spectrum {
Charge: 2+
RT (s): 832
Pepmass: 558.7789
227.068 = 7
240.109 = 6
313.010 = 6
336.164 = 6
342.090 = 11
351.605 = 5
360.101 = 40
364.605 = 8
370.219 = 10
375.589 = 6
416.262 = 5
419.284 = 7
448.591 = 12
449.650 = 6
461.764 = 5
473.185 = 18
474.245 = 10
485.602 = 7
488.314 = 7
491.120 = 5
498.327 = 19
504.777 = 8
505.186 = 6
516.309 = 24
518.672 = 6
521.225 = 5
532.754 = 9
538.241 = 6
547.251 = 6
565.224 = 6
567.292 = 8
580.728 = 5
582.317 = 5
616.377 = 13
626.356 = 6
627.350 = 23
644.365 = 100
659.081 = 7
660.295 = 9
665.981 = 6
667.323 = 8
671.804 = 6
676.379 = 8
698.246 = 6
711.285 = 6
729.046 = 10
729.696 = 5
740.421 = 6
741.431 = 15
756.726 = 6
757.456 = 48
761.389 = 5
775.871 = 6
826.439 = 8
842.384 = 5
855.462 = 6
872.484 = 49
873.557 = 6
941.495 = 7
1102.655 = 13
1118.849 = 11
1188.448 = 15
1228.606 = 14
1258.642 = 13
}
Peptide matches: {"[+42.0106]-DSDIQQLQK": "90%"}
Modifications: acetylation on the N-terminus
Explained intensity: 47%
Backbone bonds with an ion: 5 of 8
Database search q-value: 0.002
Protein match: Mediator of RNA polymerase II transcription subunit 4 (MED4, Q9NPJ6)
Measured neutral mass: 1115.543 Da
Order not fixed by the main ion series: D1-S2, Q6-L7, Q8-K9
Fragment ions: 227.068 b2-H2O, 342.090 b3-H2O, 360.101 b3, 473.185 b4, 516.309 y4, 627.350 y5-NH3, 644.365 y5, 711.285 b6-H2O, 740.421 y6-NH3, 757.456 y6, 842.384 b7, 855.462 y7-NH3, 872.484 y7, 941.495 y8-H2O

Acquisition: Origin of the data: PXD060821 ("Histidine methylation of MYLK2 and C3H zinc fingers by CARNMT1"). Organisms in this study: Caenorhabditis elegans and Homo sapiens. The sample: strain: Flp-In T-REx 293 (HEK293-derived). The proteins underwent trypsin digestion. Data acquired on timsTOF Pro.